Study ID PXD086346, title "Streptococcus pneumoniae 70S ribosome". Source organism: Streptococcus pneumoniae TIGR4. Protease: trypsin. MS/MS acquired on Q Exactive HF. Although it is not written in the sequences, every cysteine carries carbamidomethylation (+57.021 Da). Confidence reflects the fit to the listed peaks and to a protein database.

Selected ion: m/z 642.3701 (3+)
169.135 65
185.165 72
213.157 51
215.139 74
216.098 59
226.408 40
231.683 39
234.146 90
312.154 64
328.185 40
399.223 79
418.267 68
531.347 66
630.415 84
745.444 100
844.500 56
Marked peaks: a2 (185.165), b2 (213.157), internal TL (215.139), internal NT (216.098), y2 (234.146), internal PVD (312.154), internal DVL (328.185), internal DVLA (399.223), y4 (418.267), y5 (531.347), y6 (630.415), y7 (745.444), y8 (844.500)
Interpretation: IVNTLETVGGPVDVLAISK 90%
Modifications: none
Chemical formula: C86H149N21O28
Theoretical neutral mass: 1924.0881 Da
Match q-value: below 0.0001